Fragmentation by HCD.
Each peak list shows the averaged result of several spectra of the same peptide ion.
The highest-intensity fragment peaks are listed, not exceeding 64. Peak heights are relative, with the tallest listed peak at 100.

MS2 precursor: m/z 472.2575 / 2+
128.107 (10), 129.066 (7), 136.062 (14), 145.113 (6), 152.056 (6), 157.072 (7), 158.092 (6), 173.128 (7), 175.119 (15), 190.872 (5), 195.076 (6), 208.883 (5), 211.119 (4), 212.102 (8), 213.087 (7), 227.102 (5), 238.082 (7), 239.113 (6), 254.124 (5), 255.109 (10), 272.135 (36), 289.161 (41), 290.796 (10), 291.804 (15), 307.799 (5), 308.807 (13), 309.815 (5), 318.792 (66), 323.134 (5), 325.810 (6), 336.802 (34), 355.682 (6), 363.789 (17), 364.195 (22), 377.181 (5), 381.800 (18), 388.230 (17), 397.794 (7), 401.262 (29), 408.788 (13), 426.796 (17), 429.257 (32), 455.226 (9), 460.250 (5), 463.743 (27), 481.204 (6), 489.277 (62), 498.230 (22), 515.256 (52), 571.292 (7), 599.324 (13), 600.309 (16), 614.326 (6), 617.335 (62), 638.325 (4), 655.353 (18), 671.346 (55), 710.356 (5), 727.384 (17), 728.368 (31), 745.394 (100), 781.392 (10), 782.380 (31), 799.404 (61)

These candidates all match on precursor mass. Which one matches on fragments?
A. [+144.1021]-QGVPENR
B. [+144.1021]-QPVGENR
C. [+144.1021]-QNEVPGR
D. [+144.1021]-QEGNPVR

A, sequence [+144.1021]-QGVPENR. b and y ions matched: 7 for A, 4 for B, 2 for C and 2 for D.

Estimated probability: 0.99
Annotation: tag ion 145.11; y1-NH3 158.09; y1 175.12; y2-NH3 272.14; y2 289.16; a3 401.26; b3 429.26; parent-NH3++ 463.74; y4-NH3 498.23; y4 515.26; y5 614.33; b5-NH3 638.33; b5 655.35; y6 671.35